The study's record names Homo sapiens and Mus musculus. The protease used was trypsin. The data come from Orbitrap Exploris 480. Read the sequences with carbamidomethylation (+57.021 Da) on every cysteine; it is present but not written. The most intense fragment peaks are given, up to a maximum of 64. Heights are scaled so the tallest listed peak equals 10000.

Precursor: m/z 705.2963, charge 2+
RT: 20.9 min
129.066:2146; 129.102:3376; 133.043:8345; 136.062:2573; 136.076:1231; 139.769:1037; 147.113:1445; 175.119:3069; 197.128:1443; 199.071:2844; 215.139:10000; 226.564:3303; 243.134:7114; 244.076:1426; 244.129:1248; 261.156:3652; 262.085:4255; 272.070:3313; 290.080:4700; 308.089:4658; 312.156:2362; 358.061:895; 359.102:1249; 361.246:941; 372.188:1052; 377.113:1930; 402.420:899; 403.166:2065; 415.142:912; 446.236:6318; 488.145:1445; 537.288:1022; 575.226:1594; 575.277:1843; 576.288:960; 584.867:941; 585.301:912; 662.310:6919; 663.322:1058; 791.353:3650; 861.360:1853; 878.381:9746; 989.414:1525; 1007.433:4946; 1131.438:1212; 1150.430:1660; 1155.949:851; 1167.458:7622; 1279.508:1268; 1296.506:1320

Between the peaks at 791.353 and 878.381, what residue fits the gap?
Difference 87.028, in line with serine (S) (residue mass 87.032).

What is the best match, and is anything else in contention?
#1 LECESESEGQNK: 99%

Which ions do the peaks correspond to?
y1-H2O: 129.102
imm C(cam): 133.043
y1: 147.113
a2: 215.139
b2: 243.134
y2-NH3: 244.129
y2: 261.156
internal EC-CO: 262.085
internal EC-H2O: 272.070
internal EC: 290.080
internal CES-H2O: 359.102
y3-NH3: 372.188
internal CES: 377.113
b3: 403.166
y4: 446.236
y10-H2O²⁺: 575.226
y5: 575.277
y6: 662.310
y7: 791.353
y8-NH3: 861.360
y8: 878.381
y9-H2O: 989.414
y9: 1007.433
y10-NH3: 1150.430
y10: 1167.458
y11: 1296.506

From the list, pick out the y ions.
y1, y2, y4, y5, y6, y7, y8, y9, y10 and y11.